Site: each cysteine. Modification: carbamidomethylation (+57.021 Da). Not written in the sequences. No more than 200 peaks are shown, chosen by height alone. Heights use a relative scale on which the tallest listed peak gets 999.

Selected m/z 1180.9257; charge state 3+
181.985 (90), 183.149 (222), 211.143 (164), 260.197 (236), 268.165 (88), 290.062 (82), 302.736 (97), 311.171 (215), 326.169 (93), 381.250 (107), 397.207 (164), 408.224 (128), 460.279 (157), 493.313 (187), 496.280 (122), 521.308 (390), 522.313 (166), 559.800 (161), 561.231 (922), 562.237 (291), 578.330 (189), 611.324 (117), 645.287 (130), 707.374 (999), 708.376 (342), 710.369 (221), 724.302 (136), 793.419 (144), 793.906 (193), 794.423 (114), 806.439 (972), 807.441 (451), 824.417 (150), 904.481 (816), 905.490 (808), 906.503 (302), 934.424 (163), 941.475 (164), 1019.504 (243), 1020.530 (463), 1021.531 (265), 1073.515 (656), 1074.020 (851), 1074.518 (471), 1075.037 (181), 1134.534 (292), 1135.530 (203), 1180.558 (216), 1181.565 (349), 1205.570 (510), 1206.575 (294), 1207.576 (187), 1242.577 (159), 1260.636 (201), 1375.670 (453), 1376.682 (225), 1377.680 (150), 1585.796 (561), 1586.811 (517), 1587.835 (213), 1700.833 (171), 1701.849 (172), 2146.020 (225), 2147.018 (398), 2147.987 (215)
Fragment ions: 260.20 (y2), 460.28 (y4), 904.48 (y8), 1019.50 (y9), 1134.53 (y10), 1205.57 (y11), 1375.67 (y13), 1585.80 (y15), 793.42 (y15++), 1700.83 (y16), 2146.02 (y21), 1073.52 (y21++), 311.17 (b4), 408.22 (b5), 521.31 (b6), 578.33 (b7), 707.37 (b8), 806.44 (b9), 493.31 (a6), 183.15 (internal PL-CO), 211.14 (internal PL), 268.17 (internal GPL), 326.17 (internal DPL), 381.25 (internal PLGL), 397.21 (internal PLGE), 561.23 (internal PGGSFD), 645.29 (internal PEAFAE), 522.31 (b6 isotope), 562.24 (internal PGGSFD isotope), 708.38 (b8 isotope), 807.44 (b9 isotope), 905.49 (y8 isotope), 1074.02 (y21++ isotope), 1074.52 (y21++ 2nd isotope), 1135.53 (y10 isotope), 1206.58 (y11 isotope), 1207.58 (y11 2nd isotope), 1376.68 (y13 isotope), 1377.68 (y13 2nd isotope), 1586.81 (y15 isotope), 1701.85 (y16 isotope), 2147.02 (y21 isotope)
Candidate: [Delta:H(2)C(2)]-VAGGPLGEVTDPLYPGGSFDPLGLADDPEAFAELK
Estimated confidence: uncertain

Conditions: The sample material stems from Nicotiana benthamiana. The study asks how TOR kinase regulates the chloroplast ppGpp synthase RSH3. Proteomic runs in Nicotiana benthamiana leaves test proximity labelling of proteins by TurboID-LST8 against a TurboID-YFP control (with or without co-expressed RSH3-GFP, 30 min or 2 h biotin). They also map phosphosites on immunoprecipitated RSH3 N-terminal region-GFP after TOR inhibition with AZD-8055 or a mock control. Recorded for this sample: material: leaf; treatment: biotin labelling; time: 30 min; extract: streptavidin enrichment of biotinylated proteins. Digestion protease: trypsin. Instrument: Q Exactive; fragmentation: HCD.